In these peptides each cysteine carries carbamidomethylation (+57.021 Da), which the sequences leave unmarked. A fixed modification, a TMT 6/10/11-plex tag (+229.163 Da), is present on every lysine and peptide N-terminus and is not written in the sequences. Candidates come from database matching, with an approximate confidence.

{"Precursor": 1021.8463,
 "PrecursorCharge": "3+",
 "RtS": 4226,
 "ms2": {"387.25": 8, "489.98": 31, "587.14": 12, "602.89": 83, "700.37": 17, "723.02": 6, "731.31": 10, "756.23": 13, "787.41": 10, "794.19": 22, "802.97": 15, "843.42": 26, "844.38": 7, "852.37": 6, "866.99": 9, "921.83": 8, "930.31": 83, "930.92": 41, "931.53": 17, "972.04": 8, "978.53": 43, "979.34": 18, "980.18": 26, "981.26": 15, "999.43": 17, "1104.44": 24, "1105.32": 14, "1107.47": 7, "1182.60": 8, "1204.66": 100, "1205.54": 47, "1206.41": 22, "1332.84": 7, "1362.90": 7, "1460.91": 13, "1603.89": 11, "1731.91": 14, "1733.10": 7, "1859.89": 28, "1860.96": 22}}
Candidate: DLELSTESPCELQQPEPSPFSSK, very high, 99%
Molecular formula: C127[13C]8H213N29[15N]2O47S
Monoisotopic mass: 3062.5160 Da
Intensity explained: 80%
Protein match: Autophagy-related protein 2 homolog A (Atg2a, Q6P4T0)
Residues: 757-779
Taxon: Mus musculus
Neutral mass: 3062.517 Da
Peaks accounted for:
  978.53 y7
  489.98 y7++
  1107.47 y8
  1204.66 y9
  602.89 y9++
  1332.84 y10
  1460.91 y11
  731.31 y11++
  852.37 y13++
  980.18 y15++
  1182.60 y19++
  587.14 b3
  700.37 b4
  1104.44 b8
  1603.89 b12
  1731.91 b13
  1859.89 b14
  930.31 b14++
  999.43 b7-H2O
  787.41 b5 or y12++
  794.19 y5 or b12-NH3++
  843.42 y13-NH3++ or y13-H2O++
  979.34 y7 M+1
  1105.32 b8 M+1
  1205.54 y9 M+1
  1733.10 b13 M+1
  1860.96 b14 M+1

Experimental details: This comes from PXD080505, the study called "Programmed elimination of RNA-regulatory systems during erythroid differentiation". Species listed for the study: Homo sapiens and Mus musculus. Recorded for this sample: material: sorted blood reticulocytes; method: TMT multiplexed, SPS-MS3 with FAIMS; fraction: BPRP fraction 09. Cleavage enzyme: trypsin. Ions fragmented via CID. Expect fragment mass errors of up to 0.5 m/z.